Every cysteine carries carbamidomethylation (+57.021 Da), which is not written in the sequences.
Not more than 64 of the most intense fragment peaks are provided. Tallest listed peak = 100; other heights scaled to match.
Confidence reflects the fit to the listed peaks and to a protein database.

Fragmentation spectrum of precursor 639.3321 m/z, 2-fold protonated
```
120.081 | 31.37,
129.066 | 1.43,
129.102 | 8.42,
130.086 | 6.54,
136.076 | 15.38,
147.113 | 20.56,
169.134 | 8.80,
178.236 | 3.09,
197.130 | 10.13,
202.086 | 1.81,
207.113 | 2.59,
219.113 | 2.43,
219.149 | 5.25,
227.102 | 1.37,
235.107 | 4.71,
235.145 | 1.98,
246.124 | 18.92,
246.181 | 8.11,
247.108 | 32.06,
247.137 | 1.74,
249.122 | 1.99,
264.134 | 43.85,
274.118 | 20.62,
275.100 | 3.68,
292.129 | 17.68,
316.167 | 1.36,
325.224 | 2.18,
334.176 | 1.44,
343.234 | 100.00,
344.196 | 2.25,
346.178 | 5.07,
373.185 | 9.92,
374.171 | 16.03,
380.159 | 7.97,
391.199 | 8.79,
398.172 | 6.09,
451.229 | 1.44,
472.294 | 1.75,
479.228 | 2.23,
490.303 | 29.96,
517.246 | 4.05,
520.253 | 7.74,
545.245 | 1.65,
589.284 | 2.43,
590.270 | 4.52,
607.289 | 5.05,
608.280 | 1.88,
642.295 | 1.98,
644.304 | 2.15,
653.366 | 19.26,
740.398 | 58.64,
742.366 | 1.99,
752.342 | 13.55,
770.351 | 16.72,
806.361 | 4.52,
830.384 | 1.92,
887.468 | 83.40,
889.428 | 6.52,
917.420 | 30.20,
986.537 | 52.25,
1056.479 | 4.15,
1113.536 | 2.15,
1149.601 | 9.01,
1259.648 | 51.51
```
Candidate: QYVFSYFPVK
How sure: 0.99
Runners-up: none close
PTMs: none
Elemental formula: C65H88N12O15
Precursor error: +0.3 ppm
Explained intensity: 79%
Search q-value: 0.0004
Protein: glutathione transferase (LOC113497263, A0A7E5VWQ0)
Location: 3-12
Protein's organism: Trichoplusia ni
Residues the ladder does not order: none
Ion assignments:
- 120.081: immonium F
- 129.102: y1-H2O
- 130.086: y1-NH3
- 136.076: immonium Y
- 147.113: y1
- 169.134: PV-CO internal
- 197.130: PV internal
- 207.113: FS-CO internal
- 235.107: FS internal
- 246.181: y2
- 264.134: a2
- 274.118: b2-H2O
- 275.100: b2-NH3
- 292.129: b2
- 316.167: VFS-H2O internal
- 325.224: y3-H2O
- 334.176: VFS internal
- 343.234: y3
- 344.196: FPV internal
- 373.185: b3-H2O
- 374.171: b3-NH3
- 380.159: FSY-H2O internal
- 391.199: b3
- 398.172: FSY internal
- 472.294: y4-H2O
- 490.303: y4
- 520.253: b4-H2O
- 607.289: b5-H2O
- 653.366: y5
- 740.398: y6
- 770.351: b6-H2O
- 887.468: y7
- 917.420: b7-H2O
- 986.537: y8
- 1113.536: b9-H2O
- 1149.601: y9

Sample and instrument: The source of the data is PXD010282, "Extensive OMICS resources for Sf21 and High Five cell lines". The study's record names Spodoptera frugiperda and Trichoplusia ni. Sample details: strain: High Five; material: cells; extract: tryptic peptides, high pH reversed-phase prefractionated; method: MaxQuant Andromeda peak list, HCD FTMS. Digestion: trypsin. Fragment m/z values are singly charged equivalents where a charge could be assigned, and as recorded otherwise.